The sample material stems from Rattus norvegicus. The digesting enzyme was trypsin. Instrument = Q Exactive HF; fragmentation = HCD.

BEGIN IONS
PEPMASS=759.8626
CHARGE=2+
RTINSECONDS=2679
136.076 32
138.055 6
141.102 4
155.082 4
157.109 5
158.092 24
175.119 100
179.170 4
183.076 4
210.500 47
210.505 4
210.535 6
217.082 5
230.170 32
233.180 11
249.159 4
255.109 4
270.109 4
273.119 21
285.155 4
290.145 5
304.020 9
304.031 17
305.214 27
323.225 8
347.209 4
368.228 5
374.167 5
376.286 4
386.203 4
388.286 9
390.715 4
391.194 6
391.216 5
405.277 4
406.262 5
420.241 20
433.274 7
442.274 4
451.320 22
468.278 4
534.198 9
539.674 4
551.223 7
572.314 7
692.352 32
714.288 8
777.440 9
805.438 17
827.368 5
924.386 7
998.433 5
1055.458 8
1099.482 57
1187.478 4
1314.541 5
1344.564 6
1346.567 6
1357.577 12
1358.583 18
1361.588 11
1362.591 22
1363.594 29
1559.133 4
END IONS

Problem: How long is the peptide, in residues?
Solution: Length: 10 residues.

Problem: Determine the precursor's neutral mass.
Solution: 1517.711 Da, where the mass equals 2 times (m/z − 1.00728).

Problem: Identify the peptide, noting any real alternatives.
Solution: [TMTpro]-DTGNLYC[Carbamidomethyl]TDR
Probability correct: 99%

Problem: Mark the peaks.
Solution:
136.076,immonium Y
157.109,y1-H2O
158.092,y1-NH3
175.119,y1
217.082,internal TD
273.119,y2-NH3
285.155,internal GNL
290.145,y2
305.214,whole tag
374.167,y3-NH3
386.203,internal TGNL
391.194,y3
420.241,b1
534.198,y4-NH3
551.223,y4
692.352,b4
714.288,y5
777.440,a5
805.438,b5
827.368,y6
924.386,y7-NH3
998.433,y8
1099.482,y9